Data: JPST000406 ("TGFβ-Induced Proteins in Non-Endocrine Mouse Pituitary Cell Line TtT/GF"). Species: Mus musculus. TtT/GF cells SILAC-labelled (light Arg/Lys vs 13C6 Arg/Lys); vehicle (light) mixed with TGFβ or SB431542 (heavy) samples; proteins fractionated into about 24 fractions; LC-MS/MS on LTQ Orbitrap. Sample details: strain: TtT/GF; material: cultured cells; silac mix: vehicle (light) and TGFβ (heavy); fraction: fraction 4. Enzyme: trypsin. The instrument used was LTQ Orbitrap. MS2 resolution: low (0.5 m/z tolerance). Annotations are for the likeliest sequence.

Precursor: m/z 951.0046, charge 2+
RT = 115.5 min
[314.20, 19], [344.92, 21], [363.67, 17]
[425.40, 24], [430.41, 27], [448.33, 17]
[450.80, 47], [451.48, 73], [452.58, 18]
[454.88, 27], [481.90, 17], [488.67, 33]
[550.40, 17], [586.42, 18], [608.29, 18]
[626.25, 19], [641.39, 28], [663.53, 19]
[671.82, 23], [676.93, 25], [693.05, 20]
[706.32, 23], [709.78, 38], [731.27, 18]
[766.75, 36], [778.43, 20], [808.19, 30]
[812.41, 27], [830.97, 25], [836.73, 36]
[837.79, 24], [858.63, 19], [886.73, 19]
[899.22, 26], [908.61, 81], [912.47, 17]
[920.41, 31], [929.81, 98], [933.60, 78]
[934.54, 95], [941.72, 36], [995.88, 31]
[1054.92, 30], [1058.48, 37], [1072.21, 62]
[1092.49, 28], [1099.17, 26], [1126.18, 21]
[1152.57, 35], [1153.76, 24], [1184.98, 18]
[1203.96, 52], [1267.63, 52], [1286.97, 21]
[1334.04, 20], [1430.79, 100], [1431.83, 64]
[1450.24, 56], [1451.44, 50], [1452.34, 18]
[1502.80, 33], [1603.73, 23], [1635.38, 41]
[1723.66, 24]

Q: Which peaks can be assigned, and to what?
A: {"451.48": "y4", "550.40": "y5", "663.53": "y6", "1152.57": "y10", "1267.63": "y11", "1430.79": "y12", "731.27": "b7-H2O", "1092.49": "b10-NH3", "941.72": "prec-H2O 2+", "452.58": "y4 isotope", "1153.76": "y10 isotope", "1431.83": "y12 isotope"}

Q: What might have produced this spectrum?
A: NLATAYDNFVELVANLK(+6) (confidence 99%)

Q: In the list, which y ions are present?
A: y4, y5, y6, y10, y11 and y12.

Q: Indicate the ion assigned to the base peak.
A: mz=1430.79; ion=y12; description=the last 12 residues (YDNFVELVANLK), charge 1+